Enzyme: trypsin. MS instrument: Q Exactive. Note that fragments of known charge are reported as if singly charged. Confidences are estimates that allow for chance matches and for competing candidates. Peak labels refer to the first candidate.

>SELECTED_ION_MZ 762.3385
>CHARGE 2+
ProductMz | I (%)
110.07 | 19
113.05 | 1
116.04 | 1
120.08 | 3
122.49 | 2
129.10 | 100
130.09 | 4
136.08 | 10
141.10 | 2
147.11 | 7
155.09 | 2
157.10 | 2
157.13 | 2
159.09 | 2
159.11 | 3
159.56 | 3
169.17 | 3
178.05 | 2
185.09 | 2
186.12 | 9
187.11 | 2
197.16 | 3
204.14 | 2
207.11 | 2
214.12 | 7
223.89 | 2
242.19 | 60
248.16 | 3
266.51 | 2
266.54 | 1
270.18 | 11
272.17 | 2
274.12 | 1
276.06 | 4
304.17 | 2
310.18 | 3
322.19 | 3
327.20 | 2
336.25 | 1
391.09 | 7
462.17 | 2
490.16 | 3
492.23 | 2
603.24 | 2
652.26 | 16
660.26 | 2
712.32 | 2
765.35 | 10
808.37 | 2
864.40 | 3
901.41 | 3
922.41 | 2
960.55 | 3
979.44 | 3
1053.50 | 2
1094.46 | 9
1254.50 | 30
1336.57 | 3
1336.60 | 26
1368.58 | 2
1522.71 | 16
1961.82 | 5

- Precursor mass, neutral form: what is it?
  M = (m/z − 1.00728) × 2 = 1522.662 Da.

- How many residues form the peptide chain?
  12 amino acid residues.

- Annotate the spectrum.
  129.10 → a1
242.19 → a2
1254.50 → y10
652.26 → y5
270.18 → b2
765.35 → y6
1094.46 → y9
391.09 → C(+57.02)DD internal
147.11 → y1
276.06 → C(+57.02)D internal
130.09 → y1-NH3
248.16 → y2
864.40 → y7
979.44 → y8
490.16 → C(+57.02)DDV internal
660.26 → b5
157.10 → b1
492.23 → y4
274.12 → LC(+57.02) internal

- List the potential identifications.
  1) (+57.02)-VLC(+57.02)DDVIC(+57.02)DETK, strong, 85%

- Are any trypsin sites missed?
  Zero.

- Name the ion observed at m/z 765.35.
  The m/z 765.35 peak is y6, meaning the last 6 residues (ICDETK), charge 1+.

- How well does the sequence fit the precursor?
  The expected m/z is 762.3394, making the error -1.2 ppm.

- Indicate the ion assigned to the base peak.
  Ion: a1. m/z: 129.10. Corresponds to the first residue (V), charge 1+, minus CO.